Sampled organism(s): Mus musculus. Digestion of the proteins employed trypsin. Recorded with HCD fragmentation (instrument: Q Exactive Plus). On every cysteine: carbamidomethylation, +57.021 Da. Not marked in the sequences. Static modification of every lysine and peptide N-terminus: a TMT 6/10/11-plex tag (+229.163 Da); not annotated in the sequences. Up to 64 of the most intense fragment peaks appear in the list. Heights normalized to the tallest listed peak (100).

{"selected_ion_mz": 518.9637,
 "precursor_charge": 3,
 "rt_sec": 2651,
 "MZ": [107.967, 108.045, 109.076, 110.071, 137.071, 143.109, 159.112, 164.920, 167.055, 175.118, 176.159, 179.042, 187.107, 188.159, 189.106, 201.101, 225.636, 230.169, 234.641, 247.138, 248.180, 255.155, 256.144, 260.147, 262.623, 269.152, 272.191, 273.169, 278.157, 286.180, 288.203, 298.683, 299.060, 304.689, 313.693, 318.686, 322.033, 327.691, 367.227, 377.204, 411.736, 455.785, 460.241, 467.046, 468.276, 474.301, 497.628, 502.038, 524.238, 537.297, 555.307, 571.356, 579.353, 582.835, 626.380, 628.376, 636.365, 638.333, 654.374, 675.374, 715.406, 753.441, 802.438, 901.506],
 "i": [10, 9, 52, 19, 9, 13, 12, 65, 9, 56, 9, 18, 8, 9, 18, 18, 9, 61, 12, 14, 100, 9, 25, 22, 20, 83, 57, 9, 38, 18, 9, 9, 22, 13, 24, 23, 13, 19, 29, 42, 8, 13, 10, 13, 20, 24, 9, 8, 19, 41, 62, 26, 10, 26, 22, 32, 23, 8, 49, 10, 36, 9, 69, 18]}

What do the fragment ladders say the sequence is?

The 3+ precursor ion, m/z 518.9637, has neutral mass 1553.869 Da.

y-ion ladder, read starting at the C-terminus, from H2O plus a proton (19.018):
y1 175.118: +156.100 = R
y2 288.203: +113.085 = L/I
y? 474.301: +186.098 = a gap that could be W, or S + V
y? 571.356: +97.055 = P
y? 628.376: +57.020 = G
y? 715.406: +87.030 = S
y? 802.438: +87.032 = S
y? 901.506: +99.068 = V
Difference between MH+ and the last y ion: 653.37 = a gap, not read here

b ladder, read from the N-terminal end, beginning with a proton (1.007):
b1 367.227: +366.220 = H with the terminal +229.16
b2 468.276: +101.049 = T
b3 555.307: +87.031 = S
b4 654.374: +99.067 = V
b5 753.441: +99.067 = V

Result: HTSVVSSGP(186.098 Da)LR, incomplete where a mass is shown. Leu and Ile weigh the same, so both are written L.

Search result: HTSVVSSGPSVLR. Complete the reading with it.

186.098 = SV (calculated 186.100)
The peptide's calculated mass is 1553.873 Da.

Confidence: firm
Fragment assignments: 110.071 -> Imm-H | 159.112 -> int SV-CO | 175.118 -> y1 | 187.107 -> int SV | 225.636 -> b2-H2O²⁺ | 230.169 -> tag ion | 234.641 -> b2²⁺ | 269.152 -> b3-H2O²⁺ | 278.157 -> b3²⁺ | 286.180 -> y5²⁺ | 288.203 -> y2 | 318.686 -> b4-H2O²⁺ | 327.691 -> b4²⁺ | 367.227 -> b1 | 411.736 -> b6-H2O²⁺ | 468.276 -> b2 | 474.301 -> y4 | 537.297 -> b3-H2O | 555.307 -> b3 | 571.356 -> y5 | 626.380 -> a4 | 628.376 -> y6 | 636.365 -> b4-H2O | 654.374 -> b4 | 715.406 -> y7 | 753.441 -> b5 | 802.438 -> y8 | 901.506 -> y9